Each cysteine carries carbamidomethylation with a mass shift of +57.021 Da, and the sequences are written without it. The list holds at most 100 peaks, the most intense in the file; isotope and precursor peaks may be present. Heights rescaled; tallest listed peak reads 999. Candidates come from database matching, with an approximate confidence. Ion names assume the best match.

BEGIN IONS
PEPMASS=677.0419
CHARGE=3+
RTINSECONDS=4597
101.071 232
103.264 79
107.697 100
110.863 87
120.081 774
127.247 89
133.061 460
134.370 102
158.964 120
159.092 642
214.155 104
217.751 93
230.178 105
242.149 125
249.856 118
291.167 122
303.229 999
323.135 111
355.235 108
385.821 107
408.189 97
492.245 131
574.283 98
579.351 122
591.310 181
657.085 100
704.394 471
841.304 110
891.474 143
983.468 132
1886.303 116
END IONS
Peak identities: y(3) +SGK (291.167), y(6) +QAT (591.310), y(7) +I (704.394), b(2) +QI (242.149), b(3) +L (355.235), y(6)-NH3 (574.283), b(5)-H2O (579.351), a(1) (101.071), a(2) (214.155), immonium F (120.081), immonium W (159.092)
Proposed peptides:
- QILIEPVFAQWIQATSGK: high, 90%
Mods: none | Elemental formula: C95H149N23O26 | Monoisotopic mass: 2028.1044 Da | Precursor error: -0.3 ppm | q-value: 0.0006 | Taxon: Synechocystis sp.

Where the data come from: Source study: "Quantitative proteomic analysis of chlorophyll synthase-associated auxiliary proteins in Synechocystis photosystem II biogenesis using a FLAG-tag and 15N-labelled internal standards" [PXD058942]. The sample under study is from Synechocystis sp. PCC 6803. Conditions of this sample: strain: FLAG-ChlG/ΔchlG/ΔhliC; genotype: FLAG-tagged ChlG, chlG deletion, hliC knockout; material: thylakoid membranes; treatment: high light (300 µmol photons m-2 s-1); time: 2 h high light; medium: BG11; extract: anti-FLAG pulldown of FLAG-ChlG complexes. The digestion used trypsin. For these measurements the instrument was Q Exactive HF.